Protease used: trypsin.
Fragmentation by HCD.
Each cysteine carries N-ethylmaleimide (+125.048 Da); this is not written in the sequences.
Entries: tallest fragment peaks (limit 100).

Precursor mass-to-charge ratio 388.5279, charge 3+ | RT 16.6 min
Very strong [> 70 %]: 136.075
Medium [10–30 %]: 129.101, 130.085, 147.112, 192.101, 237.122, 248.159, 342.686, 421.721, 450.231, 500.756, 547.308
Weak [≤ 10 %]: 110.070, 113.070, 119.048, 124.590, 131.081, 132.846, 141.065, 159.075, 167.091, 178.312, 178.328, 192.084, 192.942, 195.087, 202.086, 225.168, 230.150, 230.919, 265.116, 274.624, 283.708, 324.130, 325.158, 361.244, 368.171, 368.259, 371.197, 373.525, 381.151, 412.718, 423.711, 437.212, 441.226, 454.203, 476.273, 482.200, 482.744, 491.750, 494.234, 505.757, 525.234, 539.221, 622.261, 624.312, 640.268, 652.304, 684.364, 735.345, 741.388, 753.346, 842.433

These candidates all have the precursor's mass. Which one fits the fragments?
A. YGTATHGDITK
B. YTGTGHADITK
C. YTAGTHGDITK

B, i.e. YTGTGHADITK. Matched ions (b and y): 8 for A, 14 for B and 8 for C.

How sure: firm
Fragment matches: 136.08 -> Imm-Y | 450.23 -> y(9)^2 | 237.12 -> a(2) | 500.76 -> y(10)^2 | 147.11 -> y(1) | 421.72 -> y(8)^2 | 547.31 -> y(5) | 248.16 -> y(2) | 129.10 -> y(1)-H2O | 130.09 -> y(1)-NH3 | 342.69 -> y(6)^2 | 371.20 -> y(7)^2 | 741.39 -> y(7) | 441.23 -> y(9)-H2O^2 | 361.24 -> y(3) | 491.75 -> y(10)-H2O^2 | 684.36 -> y(6) | 110.07 -> Imm-H | 159.08 -> internal TG | 131.08 -> internal TG-CO | 381.15 -> internal GHAD | 476.27 -> y(4) | 230.15 -> y(2)-H2O | 412.72 -> y(8)-H2O^2 | 195.09 -> internal GH | 842.43 -> y(8) | 324.13 -> internal HAD | 265.12 -> b(2) | 141.07 -> internal TG-H2O | 167.09 -> internal GH-CO | 437.21 -> internal HADI